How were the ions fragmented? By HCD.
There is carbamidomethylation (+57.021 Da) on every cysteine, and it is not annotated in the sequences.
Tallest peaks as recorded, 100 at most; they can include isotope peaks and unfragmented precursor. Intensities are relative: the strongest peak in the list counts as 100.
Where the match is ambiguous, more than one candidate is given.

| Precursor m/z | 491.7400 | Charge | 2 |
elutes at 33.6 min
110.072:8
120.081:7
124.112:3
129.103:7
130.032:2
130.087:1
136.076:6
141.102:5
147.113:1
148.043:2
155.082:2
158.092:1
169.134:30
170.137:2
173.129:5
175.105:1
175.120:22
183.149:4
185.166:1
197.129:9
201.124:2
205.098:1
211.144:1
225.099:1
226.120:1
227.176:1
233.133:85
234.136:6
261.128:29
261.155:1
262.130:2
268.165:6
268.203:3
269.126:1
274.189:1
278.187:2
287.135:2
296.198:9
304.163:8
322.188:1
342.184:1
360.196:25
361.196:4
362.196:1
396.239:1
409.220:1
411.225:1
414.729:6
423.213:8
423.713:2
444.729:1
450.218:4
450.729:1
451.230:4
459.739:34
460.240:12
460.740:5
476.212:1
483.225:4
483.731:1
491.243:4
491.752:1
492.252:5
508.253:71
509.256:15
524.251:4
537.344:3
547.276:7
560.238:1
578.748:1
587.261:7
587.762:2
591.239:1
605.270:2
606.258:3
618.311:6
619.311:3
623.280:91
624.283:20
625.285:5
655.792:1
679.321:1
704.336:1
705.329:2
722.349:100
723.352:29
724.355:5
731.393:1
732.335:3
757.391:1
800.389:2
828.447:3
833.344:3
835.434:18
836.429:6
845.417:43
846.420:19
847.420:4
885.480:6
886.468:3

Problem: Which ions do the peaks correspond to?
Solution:
y6	722.349
y5	623.280
a2	233.133
y4	508.253
precursor-CH4SO++	459.739
b2	261.128
y6 iso1	723.352
b3	360.196
y1	175.120
y5 iso1	624.283
y7	835.434
y4 iso1	509.256
precursor-CH4SO++ iso1	460.240
b2-CH4SO	197.129
b3-CH4SO	296.198
y2	304.163
imm(F)	120.081
a2 iso1	234.136
y6 iso2	724.355
y5 iso2	625.285
precursor-CH4SO++ iso2	460.740
y3	451.230
precursor-NH3++	483.225
y5-NH3	606.258
y6-NH3	705.329
y5-H2O	605.270
y2-NH3	287.135
b2 iso1	262.130
b6	679.321
b4-CH4SO	411.225
y7-H2O++	409.220
y1-NH3	158.092
b3-H2O	342.184
int GF	205.098
y6-H2O	704.336
precursor-NH3++ iso1	483.731

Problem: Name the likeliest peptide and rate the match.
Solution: M[Oxidation]LVDGFER
Certainty: 99%

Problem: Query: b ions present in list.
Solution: b2, b3 and b6.

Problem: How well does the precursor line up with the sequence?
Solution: The computed m/z is 491.7368; the error is therefore +6.6 ppm.

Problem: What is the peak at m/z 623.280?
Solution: The peak at m/z 623.280 belongs to y5, i.e. the last 5 residues (DGFER), charge 1+.